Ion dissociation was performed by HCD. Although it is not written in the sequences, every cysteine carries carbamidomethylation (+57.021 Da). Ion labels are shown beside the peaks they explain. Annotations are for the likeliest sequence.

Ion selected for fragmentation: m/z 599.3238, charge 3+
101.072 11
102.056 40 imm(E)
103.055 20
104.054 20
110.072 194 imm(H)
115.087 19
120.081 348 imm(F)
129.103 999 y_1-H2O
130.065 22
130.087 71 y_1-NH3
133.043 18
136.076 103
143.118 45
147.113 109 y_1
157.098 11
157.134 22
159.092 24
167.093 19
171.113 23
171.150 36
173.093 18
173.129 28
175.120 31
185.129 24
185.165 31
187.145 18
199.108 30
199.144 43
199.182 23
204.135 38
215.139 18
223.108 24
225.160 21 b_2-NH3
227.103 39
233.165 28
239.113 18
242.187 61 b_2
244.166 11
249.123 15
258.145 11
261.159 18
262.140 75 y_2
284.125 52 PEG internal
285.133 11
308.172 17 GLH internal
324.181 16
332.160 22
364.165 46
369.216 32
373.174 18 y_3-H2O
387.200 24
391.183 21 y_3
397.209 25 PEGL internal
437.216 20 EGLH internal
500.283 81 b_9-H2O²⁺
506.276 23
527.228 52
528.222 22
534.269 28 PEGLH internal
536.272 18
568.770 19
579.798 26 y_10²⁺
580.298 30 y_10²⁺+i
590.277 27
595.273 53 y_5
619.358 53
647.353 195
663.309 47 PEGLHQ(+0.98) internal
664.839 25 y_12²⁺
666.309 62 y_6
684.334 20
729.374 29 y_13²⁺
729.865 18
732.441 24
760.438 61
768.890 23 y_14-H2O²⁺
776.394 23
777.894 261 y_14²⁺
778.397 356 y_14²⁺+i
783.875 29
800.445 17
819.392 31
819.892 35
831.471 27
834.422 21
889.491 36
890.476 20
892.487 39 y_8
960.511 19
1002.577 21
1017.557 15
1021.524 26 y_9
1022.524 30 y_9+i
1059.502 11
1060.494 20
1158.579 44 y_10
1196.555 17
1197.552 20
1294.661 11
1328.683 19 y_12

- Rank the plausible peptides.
  1) LKPEGLHQ(+0.98)LLAGFEDK 0.99

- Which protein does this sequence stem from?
  Inosine triphosphate pyrophosphatase (ITPA, Q9BY32), residues 95 to 110.

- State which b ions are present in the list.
  b2.

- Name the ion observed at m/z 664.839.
  m/z 664.839 = y_12²⁺; the last 12 residues (GLHQLLAGFEDK), charge 2+.

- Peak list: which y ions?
  y1, y2, y3, y5, y6, y8, y9, y10, y12, y13 and y14.